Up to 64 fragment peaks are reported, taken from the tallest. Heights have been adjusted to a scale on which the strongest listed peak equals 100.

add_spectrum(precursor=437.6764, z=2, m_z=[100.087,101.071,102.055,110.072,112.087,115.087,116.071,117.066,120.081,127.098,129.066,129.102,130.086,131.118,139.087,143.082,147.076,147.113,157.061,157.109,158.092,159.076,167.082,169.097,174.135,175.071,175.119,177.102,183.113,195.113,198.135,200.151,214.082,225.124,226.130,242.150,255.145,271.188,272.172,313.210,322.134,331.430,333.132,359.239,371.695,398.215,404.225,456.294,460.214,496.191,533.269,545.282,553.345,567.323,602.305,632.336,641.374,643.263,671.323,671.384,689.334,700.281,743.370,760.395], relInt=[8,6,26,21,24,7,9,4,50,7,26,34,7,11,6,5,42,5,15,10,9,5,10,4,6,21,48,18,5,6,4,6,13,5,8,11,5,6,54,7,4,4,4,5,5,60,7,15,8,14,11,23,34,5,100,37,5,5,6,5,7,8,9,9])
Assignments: y1 = 175.12, y2 = 272.17, y4 = 496.19, y5 = 643.26, y5^2+ = 322.13, y6 = 700.28, b2 = 175.07, y1-18 = 157.11, y1-17 = 158.09, y2-17 = 255.15, y4-98 = 398.22, y5-98 = 545.28, y6-98 = 602.31, y7-98 = 689.33, b2-18 = 157.06, b3-18 = 214.08, a2 = 147.08, Imm-R-17 = 112.09, Imm-F = 120.08
Possible sequences:
1. SSGFGS[Phospho]PR - 0.99
Modified residues: phosphorylation on S6
Calculated monoisotopic mass: 873.3382 Da
Share of listed intensity explained: 53%
Backbone bonds with an ion: 5 of 7
Protein: Pleckstrin homology domain-containing family G member 3 (PLEKHG3, A1L390)
Residues: 626-633
Taxon: Homo sapiens
Residues the ladder does not order: G5-S6

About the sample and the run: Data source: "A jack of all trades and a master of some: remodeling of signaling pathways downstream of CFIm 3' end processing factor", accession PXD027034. The material is from Homo sapiens. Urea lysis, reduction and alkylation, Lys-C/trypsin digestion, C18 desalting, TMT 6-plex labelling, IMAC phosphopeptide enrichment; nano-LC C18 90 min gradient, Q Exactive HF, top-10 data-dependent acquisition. Sample details: material: cultured cells (cell line). The spectra were recorded on Q Exactive HF.